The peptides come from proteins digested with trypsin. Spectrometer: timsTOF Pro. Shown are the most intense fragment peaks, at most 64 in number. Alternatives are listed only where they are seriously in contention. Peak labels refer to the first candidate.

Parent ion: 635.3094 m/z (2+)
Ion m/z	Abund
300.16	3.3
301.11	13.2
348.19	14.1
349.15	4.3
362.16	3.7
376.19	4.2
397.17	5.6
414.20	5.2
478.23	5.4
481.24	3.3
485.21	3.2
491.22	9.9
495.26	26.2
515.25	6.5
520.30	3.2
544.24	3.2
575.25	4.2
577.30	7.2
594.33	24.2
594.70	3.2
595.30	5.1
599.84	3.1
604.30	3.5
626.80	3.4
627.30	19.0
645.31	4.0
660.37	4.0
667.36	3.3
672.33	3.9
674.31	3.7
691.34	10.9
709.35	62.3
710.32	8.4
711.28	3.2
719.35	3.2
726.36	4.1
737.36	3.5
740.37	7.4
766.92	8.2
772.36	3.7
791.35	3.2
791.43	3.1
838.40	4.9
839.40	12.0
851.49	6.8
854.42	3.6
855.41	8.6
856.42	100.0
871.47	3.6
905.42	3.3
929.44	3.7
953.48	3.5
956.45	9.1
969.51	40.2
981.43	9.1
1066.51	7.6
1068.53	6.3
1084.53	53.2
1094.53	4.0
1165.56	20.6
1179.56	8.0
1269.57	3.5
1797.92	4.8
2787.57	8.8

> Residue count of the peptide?
It contains 11 residues.

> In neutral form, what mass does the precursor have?
First m/z − 1.00728, then × 2: 1268.604 Da.

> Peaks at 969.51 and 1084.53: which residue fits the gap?
Gap 115.02: aspartate (D), residue mass 115.03.

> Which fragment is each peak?
301.11 b3, 348.19 y3, 349.15 int. FNS, 376.19 int. DLF, 397.17 b4-NH3, 414.20 b4, 478.23 y4-NH3, 491.22 int. DLFD, 495.26 y4, 544.24 b5-NH3, 577.30 y5-NH3, 594.33 y5, 626.80 parent-NH3++, 691.34 y6-H2O, 709.35 y6, 838.40 y7-H2O, 839.40 y7-NH3, 856.42 y7, 969.51 y8, 1084.53 y9

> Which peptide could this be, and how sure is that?
NADLFDVFNSK (firm)

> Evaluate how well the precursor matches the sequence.
m/z (calc) = 635.3091; error = +0.4 ppm.